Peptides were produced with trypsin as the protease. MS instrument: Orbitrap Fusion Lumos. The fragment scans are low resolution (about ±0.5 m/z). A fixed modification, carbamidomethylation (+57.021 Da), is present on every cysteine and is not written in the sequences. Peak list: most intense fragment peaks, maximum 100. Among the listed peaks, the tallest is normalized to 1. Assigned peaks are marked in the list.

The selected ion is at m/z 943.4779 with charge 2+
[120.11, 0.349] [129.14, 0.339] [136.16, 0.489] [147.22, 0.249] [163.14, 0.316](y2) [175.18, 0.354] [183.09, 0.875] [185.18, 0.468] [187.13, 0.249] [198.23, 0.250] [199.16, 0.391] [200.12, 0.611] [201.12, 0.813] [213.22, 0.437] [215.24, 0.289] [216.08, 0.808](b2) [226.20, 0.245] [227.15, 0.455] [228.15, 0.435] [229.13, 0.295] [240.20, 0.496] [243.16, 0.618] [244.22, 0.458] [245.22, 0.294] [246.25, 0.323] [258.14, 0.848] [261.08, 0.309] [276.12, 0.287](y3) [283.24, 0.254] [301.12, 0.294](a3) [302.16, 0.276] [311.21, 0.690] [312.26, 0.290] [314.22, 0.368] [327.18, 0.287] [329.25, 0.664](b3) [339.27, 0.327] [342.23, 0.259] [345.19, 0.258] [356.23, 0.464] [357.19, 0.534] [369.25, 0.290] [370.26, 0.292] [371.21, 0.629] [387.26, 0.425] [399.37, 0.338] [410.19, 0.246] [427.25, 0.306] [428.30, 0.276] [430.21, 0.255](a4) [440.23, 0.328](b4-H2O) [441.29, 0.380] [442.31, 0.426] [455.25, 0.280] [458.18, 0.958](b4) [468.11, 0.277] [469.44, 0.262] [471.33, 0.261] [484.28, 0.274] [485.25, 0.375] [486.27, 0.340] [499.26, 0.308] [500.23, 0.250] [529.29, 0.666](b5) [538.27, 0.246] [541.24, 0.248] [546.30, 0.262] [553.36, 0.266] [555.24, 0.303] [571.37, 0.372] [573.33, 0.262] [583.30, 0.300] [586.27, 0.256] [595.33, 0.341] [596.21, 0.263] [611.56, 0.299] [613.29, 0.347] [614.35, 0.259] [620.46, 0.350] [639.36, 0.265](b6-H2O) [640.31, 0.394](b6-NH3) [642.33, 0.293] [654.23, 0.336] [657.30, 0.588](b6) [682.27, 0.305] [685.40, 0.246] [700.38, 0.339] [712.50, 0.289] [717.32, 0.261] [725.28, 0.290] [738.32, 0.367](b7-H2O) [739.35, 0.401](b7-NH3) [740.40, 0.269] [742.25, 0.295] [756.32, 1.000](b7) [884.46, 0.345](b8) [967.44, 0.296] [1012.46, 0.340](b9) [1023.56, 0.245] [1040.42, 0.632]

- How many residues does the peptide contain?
  A total of 17 residues.

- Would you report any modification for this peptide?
  No, none to report.

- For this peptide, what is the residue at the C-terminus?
  Glycine, written G.

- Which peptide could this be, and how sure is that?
    NTLEAQVQQVEQELLSG 99%

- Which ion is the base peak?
  The peak at m/z 756.32 comes from b7, that is, the first 7 residues (NTLEAQV), charge 1+.

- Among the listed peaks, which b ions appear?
  b2, b3, b4, b5, b6, b7, b8 and b9.

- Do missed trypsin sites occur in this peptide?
  No site was missed.

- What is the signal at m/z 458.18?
  The m/z 458.18 peak is b4, meaning the first 4 residues (NTLE), charge 1+.